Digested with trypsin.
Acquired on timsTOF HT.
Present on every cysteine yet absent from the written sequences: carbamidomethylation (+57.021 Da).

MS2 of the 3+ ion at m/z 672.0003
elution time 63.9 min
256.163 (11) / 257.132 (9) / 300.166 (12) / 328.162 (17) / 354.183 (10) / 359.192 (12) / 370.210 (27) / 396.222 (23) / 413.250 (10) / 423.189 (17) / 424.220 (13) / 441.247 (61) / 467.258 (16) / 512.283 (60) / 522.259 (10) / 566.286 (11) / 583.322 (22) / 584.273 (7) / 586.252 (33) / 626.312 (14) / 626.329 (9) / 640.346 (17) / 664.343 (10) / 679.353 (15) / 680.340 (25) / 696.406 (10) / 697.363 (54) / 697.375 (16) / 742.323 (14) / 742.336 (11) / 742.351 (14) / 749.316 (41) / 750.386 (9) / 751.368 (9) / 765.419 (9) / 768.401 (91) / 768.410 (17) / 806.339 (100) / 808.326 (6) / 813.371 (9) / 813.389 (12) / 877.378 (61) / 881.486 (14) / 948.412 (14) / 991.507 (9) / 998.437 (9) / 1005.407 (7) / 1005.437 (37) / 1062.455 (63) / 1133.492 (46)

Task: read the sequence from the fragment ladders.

In neutral form, the 3+ precursor at m/z 672.0003 has a mass of 2012.979 Da.

y series, read from the C-terminus, beginning at water plus a proton (19.018):
y(n) 423.189: +404.171 = a stretch of undetermined residues
y(n) 586.252: +163.063 = Y
y(n) 749.316: +163.064 = Y
y(n) 806.339: +57.023 = G
y(n) 877.378: +71.039 = A
y(n) 948.412: +71.034 = A
y(n) 1005.437: +57.025 = G
y(n) 1062.455: +57.018 = G
y(n) 1133.492: +71.037 = A
Subtracting the last y ion from MH+: 880.49 = a stretch of undetermined residues

Start at 1.007 (a proton) and follow the b series from the N-terminus:
b(n) 370.210: +369.203 = a stretch of undetermined residues
b(n) 441.247: +71.037 = A
b(n) 512.283: +71.036 = A
b(n) 583.322: +71.039 = A
b(n) 640.346: +57.024 = G
b(n) 697.363: +57.017 = G
b(n) 768.401: +71.038 = A
b(n) 881.486: +113.085 = L/I

From these steps alone: <369.203>AAAGGALAGGAAGYY<404.171>. Leu and Ile weigh the same, so both are written L.

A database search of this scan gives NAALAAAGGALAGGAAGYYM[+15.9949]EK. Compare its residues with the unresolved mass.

369.203 = NAAL (calculated 369.201)
404.171 = M[+15.9949]EK (calculated 404.173)
Calculated mass 2012.963 Da; observed 2012.979 Da.

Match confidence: firm, 99%
Identified fragments: 806.339 y(6) | 768.401 b(10) | 1062.455 y(10) | 877.378 y(7) | 441.247 b(5) | 512.283 b(6) | 697.363 b(9) | 1133.492 y(11) | 749.316 y(5) | 1005.437 y(9) | 586.252 y(4) | 370.210 b(4) | 680.340 b(9)-NH3 | 583.322 b(7) | 423.189 y(3) | 640.346 b(8) | 679.353 b(9)-H2O | 881.486 b(11) | 948.412 y(8) | 424.220 b(5)-NH3 | 359.192 y(3)-CH4SO | 742.336 y(6)-CH4SO | 522.259 y(4)-CH4SO | 413.250 a(5) | 750.386 b(10)-H2O | 751.368 b(10)-NH3